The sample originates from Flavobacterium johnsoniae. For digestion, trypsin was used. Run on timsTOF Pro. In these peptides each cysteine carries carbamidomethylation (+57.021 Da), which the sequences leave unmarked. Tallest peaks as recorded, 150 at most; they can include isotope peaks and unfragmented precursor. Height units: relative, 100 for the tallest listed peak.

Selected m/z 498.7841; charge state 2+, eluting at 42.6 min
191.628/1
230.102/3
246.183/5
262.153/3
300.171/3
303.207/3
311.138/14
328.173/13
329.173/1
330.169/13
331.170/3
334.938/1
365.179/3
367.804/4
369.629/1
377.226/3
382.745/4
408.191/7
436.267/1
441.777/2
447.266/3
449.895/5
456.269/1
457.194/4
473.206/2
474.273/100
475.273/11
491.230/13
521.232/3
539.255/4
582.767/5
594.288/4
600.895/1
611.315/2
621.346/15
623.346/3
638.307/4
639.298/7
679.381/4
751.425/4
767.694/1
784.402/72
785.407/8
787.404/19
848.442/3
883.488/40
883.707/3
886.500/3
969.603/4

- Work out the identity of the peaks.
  [(246.183, "y_2"), (377.226, "y_3"), (474.273, "y_4"), (621.346, "y_5"), (784.402, "y_6"), (883.488, "y_7"), (456.269, "y_4-H2O"), (328.173, "int(PMV)"), (408.191, "int(YFP)"), (329.173, "int(PMV)+i"), (475.273, "y_4+i"), (785.407, "y_6+i")]

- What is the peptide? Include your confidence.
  {"LVYFPMVK": 0.99}

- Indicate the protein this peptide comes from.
  DUF5703 domain-containing protein (BKM63_19825, A0A1J7CF85), residues 387 to 394.

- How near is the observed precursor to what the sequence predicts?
  The calculated m/z is 498.7830, so the error is +2.2 ppm.

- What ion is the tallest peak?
  The ion y_4 gives the peak at m/z 474.273; it corresponds to the last 4 residues (PMVK), charge 1+.

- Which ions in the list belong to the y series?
  y2, y3, y4, y5, y6 and y7.